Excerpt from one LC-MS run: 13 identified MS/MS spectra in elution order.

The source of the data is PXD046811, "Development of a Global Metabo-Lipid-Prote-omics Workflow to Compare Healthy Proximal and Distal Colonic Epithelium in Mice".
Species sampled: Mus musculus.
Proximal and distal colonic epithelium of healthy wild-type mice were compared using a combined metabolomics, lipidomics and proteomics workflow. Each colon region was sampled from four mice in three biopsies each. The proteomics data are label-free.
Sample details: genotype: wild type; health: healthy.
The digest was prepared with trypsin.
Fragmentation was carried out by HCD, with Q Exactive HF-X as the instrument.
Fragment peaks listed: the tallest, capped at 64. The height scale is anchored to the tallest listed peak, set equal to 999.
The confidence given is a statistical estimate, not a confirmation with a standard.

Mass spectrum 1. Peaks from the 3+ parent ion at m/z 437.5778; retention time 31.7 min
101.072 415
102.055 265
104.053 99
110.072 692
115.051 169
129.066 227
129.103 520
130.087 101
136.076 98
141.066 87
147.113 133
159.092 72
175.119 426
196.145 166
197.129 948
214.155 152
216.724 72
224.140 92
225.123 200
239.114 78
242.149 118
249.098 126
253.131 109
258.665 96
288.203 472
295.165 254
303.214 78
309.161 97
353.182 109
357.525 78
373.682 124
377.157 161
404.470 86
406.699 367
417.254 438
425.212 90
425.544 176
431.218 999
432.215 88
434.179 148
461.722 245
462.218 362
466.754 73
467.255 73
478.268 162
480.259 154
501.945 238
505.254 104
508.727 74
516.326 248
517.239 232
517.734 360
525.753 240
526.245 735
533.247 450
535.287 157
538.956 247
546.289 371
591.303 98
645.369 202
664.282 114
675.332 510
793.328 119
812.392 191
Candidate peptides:
#1 IQSSIGGPNPGRK: 0.90
Observed mass: 1309.712 Da
What each peak is: 101.072 -> imm. Q, 129.103 -> y1-H2O, 130.087 -> y1-NH3, 147.113 -> y1, 214.155 -> a2, 224.140 -> b2-H2O, 225.123 -> b2-NH3, 242.149 -> b2, 303.214 -> y2, 535.287 -> y11++

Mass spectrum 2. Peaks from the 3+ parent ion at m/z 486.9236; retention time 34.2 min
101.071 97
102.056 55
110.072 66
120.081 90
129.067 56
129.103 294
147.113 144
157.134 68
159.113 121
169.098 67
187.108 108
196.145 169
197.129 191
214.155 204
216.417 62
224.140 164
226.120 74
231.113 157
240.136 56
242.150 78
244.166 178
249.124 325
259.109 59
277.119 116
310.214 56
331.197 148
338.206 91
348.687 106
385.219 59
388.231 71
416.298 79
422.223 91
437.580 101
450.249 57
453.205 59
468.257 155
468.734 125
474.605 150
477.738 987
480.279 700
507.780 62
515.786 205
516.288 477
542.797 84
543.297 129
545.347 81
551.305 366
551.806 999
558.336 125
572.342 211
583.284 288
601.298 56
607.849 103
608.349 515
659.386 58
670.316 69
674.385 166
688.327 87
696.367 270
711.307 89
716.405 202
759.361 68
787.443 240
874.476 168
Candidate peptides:
#1 EDALRAEEELRK: 0.90
Observed mass: 1457.749 Da
What each peak is: 102.056 -> a1, 129.103 -> y1-H2O, 147.113 -> y1, 416.298 -> y3, 515.786 -> y8++, 545.347 -> y4, 607.849 -> y10++, 674.385 -> y5, 874.476 -> y7
Looks chimeric with: EFIDHSPK/2 at m/z 486.74, with 244.166 -> y2, 277.119 -> b2, 331.197 -> y3, 468.257 -> y4, 583.284 -> y5, 696.367 -> y6

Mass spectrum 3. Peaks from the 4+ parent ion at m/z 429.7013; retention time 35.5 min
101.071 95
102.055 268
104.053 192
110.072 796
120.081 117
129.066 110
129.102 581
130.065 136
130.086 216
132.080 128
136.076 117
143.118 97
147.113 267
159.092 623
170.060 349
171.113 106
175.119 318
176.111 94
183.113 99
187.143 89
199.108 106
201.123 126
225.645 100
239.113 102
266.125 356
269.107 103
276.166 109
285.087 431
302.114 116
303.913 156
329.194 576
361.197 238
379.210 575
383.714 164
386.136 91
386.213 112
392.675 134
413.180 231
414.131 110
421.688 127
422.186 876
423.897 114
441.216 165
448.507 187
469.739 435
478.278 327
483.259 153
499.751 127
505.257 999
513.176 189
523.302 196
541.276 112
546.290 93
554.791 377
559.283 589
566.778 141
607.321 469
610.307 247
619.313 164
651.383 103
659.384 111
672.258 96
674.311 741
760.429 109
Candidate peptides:
#1 HMEDTHPDHQDILK: 0.90
Observed mass: 1714.776 Da
What each peak is: 101.071 -> imm. Q, 102.055 -> imm. E, 104.053 -> imm. M, 110.072 -> imm. H, 129.102 -> y1-H2O, 130.086 -> y1-NH3, 147.113 -> y1, 187.143 -> y3++, 269.107 -> b2, 448.507 -> b11+++, 483.259 -> y8++, 513.176 -> b4, 672.258 -> b11++

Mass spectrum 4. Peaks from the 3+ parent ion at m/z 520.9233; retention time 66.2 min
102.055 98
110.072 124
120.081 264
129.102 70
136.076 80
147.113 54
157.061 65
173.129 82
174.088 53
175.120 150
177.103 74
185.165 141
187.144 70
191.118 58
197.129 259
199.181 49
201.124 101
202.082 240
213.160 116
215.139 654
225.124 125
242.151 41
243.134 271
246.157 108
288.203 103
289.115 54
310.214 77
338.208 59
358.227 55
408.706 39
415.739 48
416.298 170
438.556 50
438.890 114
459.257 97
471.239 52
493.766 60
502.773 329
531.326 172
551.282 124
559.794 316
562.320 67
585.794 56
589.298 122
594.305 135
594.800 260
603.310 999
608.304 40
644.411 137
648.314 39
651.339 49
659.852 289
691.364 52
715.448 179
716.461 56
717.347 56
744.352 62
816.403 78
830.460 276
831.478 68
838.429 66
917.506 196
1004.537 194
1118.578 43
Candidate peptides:
#1 KELNMEPADLMNR: 0.90
Observed mass: 1559.748 Da
What each peak is: 102.055 -> imm. E, 175.120 -> y1, 408.706 -> y7++, 648.314 -> y5, 816.403 -> y7

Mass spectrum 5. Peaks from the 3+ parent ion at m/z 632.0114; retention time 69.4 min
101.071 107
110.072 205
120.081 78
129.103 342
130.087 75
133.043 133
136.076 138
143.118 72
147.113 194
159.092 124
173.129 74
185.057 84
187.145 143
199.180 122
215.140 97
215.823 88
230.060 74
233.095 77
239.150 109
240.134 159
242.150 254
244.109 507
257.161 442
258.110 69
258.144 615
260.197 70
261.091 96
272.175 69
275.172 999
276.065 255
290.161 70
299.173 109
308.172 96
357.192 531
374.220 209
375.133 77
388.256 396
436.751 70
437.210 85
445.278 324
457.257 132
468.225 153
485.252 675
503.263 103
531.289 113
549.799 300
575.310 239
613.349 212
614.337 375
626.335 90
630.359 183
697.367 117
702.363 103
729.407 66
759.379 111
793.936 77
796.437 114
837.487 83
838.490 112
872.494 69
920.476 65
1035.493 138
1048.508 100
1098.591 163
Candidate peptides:
#1 GIHELFVPENKVDQIR: 0.90
Observed mass: 1893.012 Da
What each peak is: 101.071 -> imm. Q, 110.072 -> imm. H, 120.081 -> imm. F, 143.118 -> a2, 290.161 -> b3-H2O, 308.172 -> b3, 436.751 -> y7++, 437.210 -> b4, 531.289 -> y4, 549.799 -> y9++, 575.310 -> y14+++, 626.335 -> prec-NH3+++, 630.359 -> y5, 697.367 -> b6, 729.407 -> y12++, 793.936 -> y13++, 796.437 -> b7, 872.494 -> y7, 1098.591 -> y9

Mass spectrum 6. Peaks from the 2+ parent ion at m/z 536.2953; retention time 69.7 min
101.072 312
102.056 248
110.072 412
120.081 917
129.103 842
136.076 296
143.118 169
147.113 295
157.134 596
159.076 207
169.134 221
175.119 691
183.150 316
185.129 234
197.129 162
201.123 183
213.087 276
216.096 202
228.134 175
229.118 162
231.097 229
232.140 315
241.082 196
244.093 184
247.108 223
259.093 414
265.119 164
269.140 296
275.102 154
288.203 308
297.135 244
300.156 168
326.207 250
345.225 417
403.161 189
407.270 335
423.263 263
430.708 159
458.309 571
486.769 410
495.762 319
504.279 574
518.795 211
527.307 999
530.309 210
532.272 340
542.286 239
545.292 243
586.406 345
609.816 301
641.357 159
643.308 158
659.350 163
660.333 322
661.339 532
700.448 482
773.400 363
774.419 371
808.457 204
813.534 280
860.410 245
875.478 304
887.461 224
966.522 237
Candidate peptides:
#1 ALDLEGLQGR: 0.90
Observed mass: 1070.576 Da
What each peak is: 101.072 -> imm. Q, 102.056 -> imm. E, 157.134 -> a2, 175.119 -> y1, 185.129 -> b2, 232.140 -> y2, 300.156 -> b3, 530.309 -> y5, 542.286 -> b5, 659.350 -> y6, 887.461 -> y8

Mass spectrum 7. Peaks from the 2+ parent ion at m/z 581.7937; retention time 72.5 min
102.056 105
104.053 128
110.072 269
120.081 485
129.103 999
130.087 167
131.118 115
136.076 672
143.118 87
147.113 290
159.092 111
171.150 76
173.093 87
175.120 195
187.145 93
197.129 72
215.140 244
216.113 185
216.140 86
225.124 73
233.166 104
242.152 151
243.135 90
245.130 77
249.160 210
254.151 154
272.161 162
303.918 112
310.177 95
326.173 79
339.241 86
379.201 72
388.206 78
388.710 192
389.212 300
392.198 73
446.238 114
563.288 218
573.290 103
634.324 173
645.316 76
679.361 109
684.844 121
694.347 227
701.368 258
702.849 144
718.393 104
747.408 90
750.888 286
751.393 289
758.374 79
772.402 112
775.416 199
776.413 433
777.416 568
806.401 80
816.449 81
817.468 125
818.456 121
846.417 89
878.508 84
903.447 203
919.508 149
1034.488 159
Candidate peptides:
#1 KMMAPFFYK: 0.99
Observed mass: 1161.573 Da
What each peak is: 104.053 -> imm. M, 120.081 -> imm. F, 129.103 -> y1-H2O, 130.087 -> y1-NH3, 136.076 -> imm. Y, 147.113 -> y1, 310.177 -> y2, 392.198 -> int PFF, 701.368 -> y5, 772.402 -> y6, 903.447 -> y7, 1034.488 -> y8

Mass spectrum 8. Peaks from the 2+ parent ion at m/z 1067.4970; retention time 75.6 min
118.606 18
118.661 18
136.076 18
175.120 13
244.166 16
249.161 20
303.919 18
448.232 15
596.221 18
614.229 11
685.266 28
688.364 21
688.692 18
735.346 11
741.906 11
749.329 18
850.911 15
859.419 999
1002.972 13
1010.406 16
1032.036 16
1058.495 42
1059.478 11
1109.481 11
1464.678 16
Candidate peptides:
#1 EATDPRPYEAENAIESWR: 0.90
Observed mass: 2132.979 Da
What each peak is: 136.076 -> imm. Y, 175.120 -> y1, 448.232 -> y3, 850.911 -> y14-NH3++, 859.419 -> y14++, 1002.972 -> y17++, 1058.495 -> prec-H2O++, 1059.478 -> b9, 1464.678 -> y12

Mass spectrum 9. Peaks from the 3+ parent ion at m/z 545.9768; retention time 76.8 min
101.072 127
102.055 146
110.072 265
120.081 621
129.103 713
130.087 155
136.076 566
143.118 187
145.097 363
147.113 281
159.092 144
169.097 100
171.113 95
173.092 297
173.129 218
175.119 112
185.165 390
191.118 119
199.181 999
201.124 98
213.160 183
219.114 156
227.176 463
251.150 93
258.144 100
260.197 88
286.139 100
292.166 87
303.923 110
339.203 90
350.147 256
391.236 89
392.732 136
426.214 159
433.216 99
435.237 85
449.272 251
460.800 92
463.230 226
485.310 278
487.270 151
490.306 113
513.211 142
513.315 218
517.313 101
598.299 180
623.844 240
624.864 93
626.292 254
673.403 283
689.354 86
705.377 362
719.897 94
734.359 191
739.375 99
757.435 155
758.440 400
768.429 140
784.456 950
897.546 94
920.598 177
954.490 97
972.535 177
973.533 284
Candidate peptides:
#1 LLYPDHIPTTPLQK: 0.90
Observed mass: 1634.909 Da
What each peak is: 101.072 -> imm. Q, 110.072 -> imm. H, 129.103 -> y1-H2O, 130.087 -> y1-NH3, 136.076 -> imm. Y, 147.113 -> y1, 199.181 -> a2, 227.176 -> b2, 258.144 -> y2-NH3, 339.203 -> int PLQ, 350.147 -> int PDH, 392.732 -> y7++, 449.272 -> y8++, 463.230 -> int PDHI, 485.310 -> y4, 513.211 -> int YPDH, 623.844 -> y11++, 705.377 -> y12++, 739.375 -> b6, 784.456 -> y7, 897.546 -> y8

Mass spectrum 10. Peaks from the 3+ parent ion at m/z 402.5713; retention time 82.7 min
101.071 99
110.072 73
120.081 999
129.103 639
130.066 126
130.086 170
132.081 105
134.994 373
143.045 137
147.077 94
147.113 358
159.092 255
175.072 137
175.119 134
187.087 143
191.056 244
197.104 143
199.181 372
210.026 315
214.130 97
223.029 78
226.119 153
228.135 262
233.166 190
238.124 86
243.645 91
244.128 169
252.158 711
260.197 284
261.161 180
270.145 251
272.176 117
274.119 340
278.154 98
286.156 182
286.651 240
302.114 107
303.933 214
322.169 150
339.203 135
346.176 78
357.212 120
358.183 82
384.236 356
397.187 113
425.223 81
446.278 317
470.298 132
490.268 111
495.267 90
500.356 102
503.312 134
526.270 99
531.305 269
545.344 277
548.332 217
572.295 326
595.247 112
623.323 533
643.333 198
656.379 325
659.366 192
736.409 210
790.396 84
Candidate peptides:
#1 LLDKLPTFMK: 0.99
Observed mass: 1204.692 Da
What each peak is: 120.081 -> imm. F, 129.103 -> y1-H2O, 130.086 -> y1-NH3, 147.113 -> y1, 199.181 -> a2, 278.154 -> y2, 346.176 -> int PTF, 357.212 -> int LDK, 425.223 -> y3, 470.298 -> b4, 490.268 -> y8++, 526.270 -> y4, 623.323 -> y5, 736.409 -> y6
Looks chimeric with: GRLGFQVWLK/3 at m/z 401.90, with 214.130 -> b2, 260.197 -> y2, 384.236 -> b4, 446.278 -> y3, 531.305 -> b5, 545.344 -> y4, 659.366 -> b6

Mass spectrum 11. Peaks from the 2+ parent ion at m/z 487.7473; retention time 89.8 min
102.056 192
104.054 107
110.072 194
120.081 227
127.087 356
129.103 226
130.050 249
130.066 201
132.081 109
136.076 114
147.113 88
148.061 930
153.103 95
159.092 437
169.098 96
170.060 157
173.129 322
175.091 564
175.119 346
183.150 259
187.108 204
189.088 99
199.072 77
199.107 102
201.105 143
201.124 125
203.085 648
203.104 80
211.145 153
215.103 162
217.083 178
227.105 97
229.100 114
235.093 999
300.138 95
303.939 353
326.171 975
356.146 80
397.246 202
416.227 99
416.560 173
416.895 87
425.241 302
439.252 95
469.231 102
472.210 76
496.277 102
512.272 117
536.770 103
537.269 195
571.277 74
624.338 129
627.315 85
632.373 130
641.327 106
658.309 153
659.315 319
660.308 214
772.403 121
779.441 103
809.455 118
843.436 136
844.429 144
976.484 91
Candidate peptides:
#1 AMLPIDVSE: 0.99
Observed mass: 973.480 Da
What each peak is: 102.056 -> imm. E, 104.054 -> imm. M, 130.050 -> y1-H2O, 148.061 -> y1, 175.091 -> a2, 203.085 -> b2, 217.083 -> y2-H2O, 235.093 -> y2, 326.171 -> int PID, 425.241 -> int PIDV, 439.252 -> int LPID, 512.272 -> int PIDVS, 641.327 -> b6, 659.315 -> y6, 772.403 -> y7

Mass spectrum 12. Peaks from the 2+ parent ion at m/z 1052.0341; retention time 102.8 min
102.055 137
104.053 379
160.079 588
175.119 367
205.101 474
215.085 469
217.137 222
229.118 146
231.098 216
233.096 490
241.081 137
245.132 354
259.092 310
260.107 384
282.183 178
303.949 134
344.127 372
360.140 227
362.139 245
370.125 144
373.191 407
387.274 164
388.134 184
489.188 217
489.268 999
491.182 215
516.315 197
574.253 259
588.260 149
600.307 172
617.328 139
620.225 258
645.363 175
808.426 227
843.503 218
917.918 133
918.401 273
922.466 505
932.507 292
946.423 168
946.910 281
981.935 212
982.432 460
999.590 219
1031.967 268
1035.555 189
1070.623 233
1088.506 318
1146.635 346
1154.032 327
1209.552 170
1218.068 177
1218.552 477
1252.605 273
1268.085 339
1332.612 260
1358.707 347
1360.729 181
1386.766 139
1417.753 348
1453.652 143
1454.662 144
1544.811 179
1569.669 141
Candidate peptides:
#1 VC[Carbamidomethyl]LWGTGC[Carbamidomethyl]VAGVLLQPSGTK: 0.90
Observed mass: 2102.054 Da
What each peak is: 260.107 -> b2, 373.191 -> b3, 489.268 -> y5, 600.307 -> y6-NH3, 617.328 -> y6, 843.503 -> y8, 999.590 -> y10, 1070.623 -> y11, 1544.811 -> y16
Looks chimeric with: MTEEEVEMLVAGHEDSNGC[Carbamidomethyl]INYEELVR/3 at m/z 1051.80, with 175.119 -> y1, 233.096 -> b2, 362.139 -> b3, 387.274 -> y3, 491.182 -> b4, 516.315 -> y4, 620.225 -> b5, 645.363 -> y5, 808.426 -> y6, 922.466 -> y7, 1035.555 -> y8, 1252.605 -> y10

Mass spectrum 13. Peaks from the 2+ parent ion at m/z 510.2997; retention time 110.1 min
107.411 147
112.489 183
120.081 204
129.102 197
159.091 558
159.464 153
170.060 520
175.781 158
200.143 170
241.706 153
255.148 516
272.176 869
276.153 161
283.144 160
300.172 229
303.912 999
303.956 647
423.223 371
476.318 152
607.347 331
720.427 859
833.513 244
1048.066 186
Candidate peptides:
#1 WLLALFEK: 0.99
Observed mass: 1018.585 Da
What each peak is: 120.081 -> imm. F, 129.102 -> y1-H2O, 159.091 -> imm. W, 272.176 -> a2, 276.153 -> y2, 300.172 -> b2, 423.223 -> y3, 607.347 -> y5, 720.427 -> y6, 833.513 -> y7